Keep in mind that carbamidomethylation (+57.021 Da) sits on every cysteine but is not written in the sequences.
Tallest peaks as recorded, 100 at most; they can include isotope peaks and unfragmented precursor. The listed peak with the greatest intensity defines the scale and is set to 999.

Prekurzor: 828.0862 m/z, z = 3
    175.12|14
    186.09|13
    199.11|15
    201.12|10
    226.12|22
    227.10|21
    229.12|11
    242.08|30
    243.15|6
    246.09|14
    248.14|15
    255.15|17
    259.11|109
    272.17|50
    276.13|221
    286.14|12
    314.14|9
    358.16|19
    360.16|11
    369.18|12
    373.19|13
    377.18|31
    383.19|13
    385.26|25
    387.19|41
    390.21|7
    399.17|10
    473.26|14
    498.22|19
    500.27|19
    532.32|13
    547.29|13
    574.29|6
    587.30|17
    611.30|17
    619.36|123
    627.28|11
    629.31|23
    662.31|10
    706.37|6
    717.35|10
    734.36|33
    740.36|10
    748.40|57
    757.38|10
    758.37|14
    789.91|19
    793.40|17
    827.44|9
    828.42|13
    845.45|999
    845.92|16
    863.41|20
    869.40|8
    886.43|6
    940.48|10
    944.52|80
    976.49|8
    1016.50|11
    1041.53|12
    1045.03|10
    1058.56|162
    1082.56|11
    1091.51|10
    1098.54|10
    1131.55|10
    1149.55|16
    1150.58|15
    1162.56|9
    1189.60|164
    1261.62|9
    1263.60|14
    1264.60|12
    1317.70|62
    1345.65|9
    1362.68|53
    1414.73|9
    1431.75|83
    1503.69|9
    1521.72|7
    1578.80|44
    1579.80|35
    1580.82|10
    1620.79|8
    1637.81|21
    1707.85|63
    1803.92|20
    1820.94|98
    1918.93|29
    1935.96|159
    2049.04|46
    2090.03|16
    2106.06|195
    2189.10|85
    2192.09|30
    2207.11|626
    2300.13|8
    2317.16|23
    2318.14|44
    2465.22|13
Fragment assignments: y1 (175.12), y2 (272.17), y3 (385.26), y4 (532.32), y5 (619.36), y6 (748.40), y7 (845.45), y8 (944.52), y9 (1058.56), y10 (1189.60), y11 (1317.70), y12 (1431.75), y13 (1578.80), y13 2+ (789.91), y14 (1707.85), y15 (1820.94), y16 (1935.96), y17 (2049.04), y18 (2106.06), y19 (2207.11), b2 (276.13), b3 (377.18), b5 (547.29), b6 (662.31), b14 (1637.81), y2-NH3 (255.15), y9-NH3 (1041.53), y14-NH3 2+ (845.92), y15-NH3 (1803.92), y16-NH3 (1918.93), y17-NH3 2+ (1016.50), y18-NH3 2+ (1045.03), y19-H2O (2189.10), y20-H2O (2317.16), y20-NH3 (2318.14), b2-NH3 (259.11), b3-NH3 (360.16), b7-H2O (757.38), b7-NH3 (758.37), b8-H2O (886.43), a2 (248.14), internal PE-CO (199.11), internal LD-CO (201.12), internal PE (227.10), internal LD (229.12), internal NK (243.15), internal MN (246.09), internal GLD (286.14), internal PES (314.14), internal DLE (358.16), internal TGLD (387.19), internal FNK (390.21), internal KMNV (473.26), internal PESFL (574.29), y13 isotope (1579.80)
Potential peptides:
1. FQTGLDLEFNKMNVPESFLPR - 0.99
Mods: none
Molecular formula: C113H172N28O33S
Calculated monoisotopic mass: 2481.2362 Da
Error: +0.2 ppm
Cleavages seen: 19 of 20
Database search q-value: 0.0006
Taxon: Nematostella vectensis
Observed mass: 2481.237 Da
Stretches of unproven order: F1-Q2

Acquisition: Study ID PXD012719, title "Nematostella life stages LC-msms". The sample under study is from Nematostella vectensis. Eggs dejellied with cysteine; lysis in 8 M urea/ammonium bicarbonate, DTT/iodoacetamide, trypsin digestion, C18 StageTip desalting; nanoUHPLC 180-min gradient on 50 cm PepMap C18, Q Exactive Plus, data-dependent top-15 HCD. Peptides were generated by digestion with trypsin. Fragment peaks have been charge-reduced to 1+ wherever their charge could be determined.